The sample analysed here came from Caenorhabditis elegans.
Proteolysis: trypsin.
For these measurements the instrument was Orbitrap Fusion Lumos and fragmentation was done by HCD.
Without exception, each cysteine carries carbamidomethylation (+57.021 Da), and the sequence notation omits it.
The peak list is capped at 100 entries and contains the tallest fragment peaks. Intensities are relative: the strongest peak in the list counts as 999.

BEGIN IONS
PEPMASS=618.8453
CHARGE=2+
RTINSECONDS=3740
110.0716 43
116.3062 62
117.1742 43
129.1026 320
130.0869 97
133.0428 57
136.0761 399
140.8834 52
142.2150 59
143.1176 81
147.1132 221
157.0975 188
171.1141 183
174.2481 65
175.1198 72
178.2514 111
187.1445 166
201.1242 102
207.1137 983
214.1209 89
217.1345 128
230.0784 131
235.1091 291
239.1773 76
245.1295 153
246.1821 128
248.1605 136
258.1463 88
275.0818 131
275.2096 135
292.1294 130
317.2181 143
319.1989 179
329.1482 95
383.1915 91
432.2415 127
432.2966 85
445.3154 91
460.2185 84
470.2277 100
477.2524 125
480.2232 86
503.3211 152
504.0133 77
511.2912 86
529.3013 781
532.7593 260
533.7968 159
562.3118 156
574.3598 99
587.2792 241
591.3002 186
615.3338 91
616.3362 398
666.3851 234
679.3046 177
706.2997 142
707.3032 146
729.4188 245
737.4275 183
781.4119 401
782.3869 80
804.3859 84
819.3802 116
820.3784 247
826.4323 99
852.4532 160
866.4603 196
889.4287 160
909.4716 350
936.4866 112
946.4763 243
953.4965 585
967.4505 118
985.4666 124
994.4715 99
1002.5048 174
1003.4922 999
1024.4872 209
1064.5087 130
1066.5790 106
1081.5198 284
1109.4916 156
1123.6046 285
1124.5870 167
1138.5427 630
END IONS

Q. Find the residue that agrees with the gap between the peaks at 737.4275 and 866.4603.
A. A residue mass of 129.0426, that of glutamate (E), matches the observed gap of 129.0328.

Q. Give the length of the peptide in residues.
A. A total of 11 residues.

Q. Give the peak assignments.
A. 147.1132 = y1 +K | 275.2096 = y2 +K | 445.3154 = y4 +AV | 574.3598 = y5 +E | 737.4275 = y6 +Y | 866.4603 = y7 +E | 953.4965 = y8 +S | 477.2524 = y8²⁺ | 1066.5790 = y9 +L | 533.7968 = y9²⁺ | 1123.6046 = y10 +G | 562.3118 = y10²⁺ | 171.1141 = b2 +LG | 129.1026 = y1-H2O | 130.0869 = y1-NH3 | 143.1176 = a2 | 136.0761 = imm Y

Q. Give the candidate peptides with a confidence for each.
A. LGLSEYEAVKK
Match confidence: very high
Alternatives: nothing close